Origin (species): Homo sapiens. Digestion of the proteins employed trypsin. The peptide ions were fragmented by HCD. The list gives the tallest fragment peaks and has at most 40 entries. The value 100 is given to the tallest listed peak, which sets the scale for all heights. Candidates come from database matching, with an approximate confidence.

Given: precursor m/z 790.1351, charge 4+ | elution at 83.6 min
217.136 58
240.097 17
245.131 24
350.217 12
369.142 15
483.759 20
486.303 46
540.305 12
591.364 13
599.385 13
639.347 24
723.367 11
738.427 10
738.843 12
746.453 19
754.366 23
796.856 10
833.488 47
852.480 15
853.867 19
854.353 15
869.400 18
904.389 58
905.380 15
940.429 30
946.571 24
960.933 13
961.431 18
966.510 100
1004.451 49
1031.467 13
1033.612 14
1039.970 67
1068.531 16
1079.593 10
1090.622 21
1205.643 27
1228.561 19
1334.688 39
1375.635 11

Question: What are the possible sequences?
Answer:
1) VIHLQFNNIASITDDTFC[+57.0215]KAN[+0.9840]DTSYIR, 99%

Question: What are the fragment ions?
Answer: b3 = 350.22; b8++ = 483.76; b9++ = 540.31; b5 = 591.36; y5 = 639.35; b6 = 738.43; y12++ = 738.84; y6 = 754.37; b7 = 852.48; y14++ = 853.87; y7 = 869.40; y15++ = 904.39; y8 = 940.43; y16++ = 960.93; y16++ 13C = 961.43; b8 = 966.51; y17++ = 1004.45; y18-NH3++ = 1031.47; y18++ = 1039.97; y9 = 1068.53; b9 = 1079.59; y10 = 1228.56; y11 = 1375.64

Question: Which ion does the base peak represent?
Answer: m/z 966.510 = b8; the first 8 residues (VIHLQFNN), charge 1+.

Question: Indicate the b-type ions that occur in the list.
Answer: b3, b5, b6, b7, b8 and b9.

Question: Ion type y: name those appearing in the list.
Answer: y5, y6, y7, y8, y9, y10, y11, y12, y14, y15, y16, y17 and y18.

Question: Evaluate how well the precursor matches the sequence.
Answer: The theoretical m/z is 790.1369, which gives an error of -2.3 ppm.